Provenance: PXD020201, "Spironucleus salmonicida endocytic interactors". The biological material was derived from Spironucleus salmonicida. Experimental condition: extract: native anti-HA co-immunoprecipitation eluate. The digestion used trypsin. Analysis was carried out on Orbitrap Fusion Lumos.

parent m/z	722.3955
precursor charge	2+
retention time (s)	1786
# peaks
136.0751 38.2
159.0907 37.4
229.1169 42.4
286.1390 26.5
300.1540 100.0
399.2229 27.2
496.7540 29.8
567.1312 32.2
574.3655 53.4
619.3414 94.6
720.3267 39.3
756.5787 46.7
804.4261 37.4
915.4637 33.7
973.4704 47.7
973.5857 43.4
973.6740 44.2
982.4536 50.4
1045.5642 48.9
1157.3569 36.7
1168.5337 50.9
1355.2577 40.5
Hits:
1) IDAVLQNAPDFIK | 90%
Modified residues: none | Formula: C66H106N16O20 | Calculated mass: 1442.7769 Da | Precursor error: -0.3 ppm | Cleavages seen: 5 of 12 | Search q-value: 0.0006 | Species: Spironucleus salmonicida | Measured neutral mass: 1442.776 Da | Order taken from the database: I1-D2, L5-Q6, N7-A8, P9-K13
Interpreted peaks: b2 229.1169; int DAV 286.1390; b3 300.1540; b4 399.2229; y5 619.3414; y7 804.4261; y8-NH3 915.4637; y9 1045.5642